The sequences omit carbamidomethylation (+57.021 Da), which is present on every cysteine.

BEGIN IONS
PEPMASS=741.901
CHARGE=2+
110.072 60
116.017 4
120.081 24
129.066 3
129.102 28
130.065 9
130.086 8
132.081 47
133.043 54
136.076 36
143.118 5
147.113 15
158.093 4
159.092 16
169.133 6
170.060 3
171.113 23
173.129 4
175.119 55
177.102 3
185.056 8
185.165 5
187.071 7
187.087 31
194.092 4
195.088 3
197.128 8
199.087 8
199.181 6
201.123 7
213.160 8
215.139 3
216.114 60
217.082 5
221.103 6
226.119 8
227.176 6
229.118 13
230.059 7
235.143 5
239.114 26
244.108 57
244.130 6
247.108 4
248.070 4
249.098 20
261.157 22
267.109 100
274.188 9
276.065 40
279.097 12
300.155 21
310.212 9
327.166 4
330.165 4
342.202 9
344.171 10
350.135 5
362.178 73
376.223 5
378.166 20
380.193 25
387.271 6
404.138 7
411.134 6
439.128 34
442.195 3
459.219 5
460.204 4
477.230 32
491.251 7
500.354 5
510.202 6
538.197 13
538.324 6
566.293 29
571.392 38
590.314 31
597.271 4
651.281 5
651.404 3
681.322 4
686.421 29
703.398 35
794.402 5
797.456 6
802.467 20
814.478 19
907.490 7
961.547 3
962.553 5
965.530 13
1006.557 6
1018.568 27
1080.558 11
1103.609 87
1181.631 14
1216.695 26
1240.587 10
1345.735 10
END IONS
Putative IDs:
#1 HEIPVLLDLYDR: very high
Theoretical neutral mass: 1481.7878 Da
Intensity explained: 36%
Source protein: L-2-hydroxyglutarate dehydrogenase, mitochondrial (SFRICE_008717, A0A2H1VZC4)
Protein positions: 159-170
Protein's organism: Spodoptera frugiperda
Peaks accounted for: 110.07 = immonium H; 136.08 = immonium Y; 158.09 = y1-NH3; 175.12 = y1; 239.11 = a2; 249.10 = b2-H2O; 267.11 = b2; 310.21 = internal IPV; 342.20 = internal LLD; 362.18 = b3-H2O; 380.19 = b3; 538.32 = internal PVLLD; 566.29 = y4; 651.40 = internal PVLLDL; 681.32 = y5; 794.40 = y6; 907.49 = y7; 1006.56 = y8; 1103.61 = y9; 1216.70 = y10; 1345.74 = y11

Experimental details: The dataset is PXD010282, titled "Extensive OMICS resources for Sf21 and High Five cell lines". The study's record names Spodoptera frugiperda and Trichoplusia ni. Experimental condition: strain: Sf21; material: cells; extract: tryptic peptides, high pH reversed-phase prefractionated; method: MaxQuant Andromeda peak list, HCD FTMS. Proteolysis: trypsin. Processing: isotope clusters collapsed and converted to charge 1; other peaks left as measured.